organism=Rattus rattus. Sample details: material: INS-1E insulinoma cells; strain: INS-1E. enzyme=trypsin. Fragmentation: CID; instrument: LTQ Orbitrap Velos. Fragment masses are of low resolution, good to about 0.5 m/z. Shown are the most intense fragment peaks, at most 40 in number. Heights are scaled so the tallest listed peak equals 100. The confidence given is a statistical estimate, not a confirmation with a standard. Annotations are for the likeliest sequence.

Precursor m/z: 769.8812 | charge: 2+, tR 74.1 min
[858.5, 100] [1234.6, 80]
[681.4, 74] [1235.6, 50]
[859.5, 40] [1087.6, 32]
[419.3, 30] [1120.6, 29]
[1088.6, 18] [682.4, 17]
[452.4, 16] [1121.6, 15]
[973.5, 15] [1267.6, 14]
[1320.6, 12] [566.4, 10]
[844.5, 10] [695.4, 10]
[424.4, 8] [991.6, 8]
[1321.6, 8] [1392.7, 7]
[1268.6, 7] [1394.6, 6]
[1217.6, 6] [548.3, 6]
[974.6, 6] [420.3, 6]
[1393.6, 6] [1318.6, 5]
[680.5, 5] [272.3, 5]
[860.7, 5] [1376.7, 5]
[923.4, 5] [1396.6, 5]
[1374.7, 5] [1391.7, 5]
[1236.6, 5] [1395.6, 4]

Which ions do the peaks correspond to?
272.3 -> y(2)+ +PR, 419.3 -> y(3)+ +F, 695.4 -> y(5)+ +FE, 858.5 -> y(6)+ +Y, 973.5 -> y(7)+ +D, 1087.6 -> y(8)+ +N, 452.4 -> b(1)+ +(itraq8)-F, 566.4 -> b(2)+ +N, 681.4 -> b(3)+ +D, 844.5 -> b(4)+ +Y, 991.6 -> b(5)+ +F, 1120.6 -> b(6)+ +E, 1267.6 -> b(7)+ +F, 424.4 -> a(1)+, 420.3 -> y(3)+ isotope, 682.4 -> b(3)+ isotope, 859.5 -> y(6)+ isotope, 1088.6 -> y(8)+ isotope, 1121.6 -> b(6)+ isotope, 1268.6 -> b(7)+ isotope

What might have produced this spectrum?
1. (itraq8)-FNDYFEFPR, 99%

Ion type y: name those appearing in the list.
y2, y3, y5, y6, y7 and y8.

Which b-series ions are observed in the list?
b1, b2, b3, b4, b5, b6 and b7.

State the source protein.
ubiquitinyl hydrolase 1 (Usp9x, A0A0G2K2C7, Rattus norvegicus), residues 1817 to 1825; it is shared, with other genes numbering 1.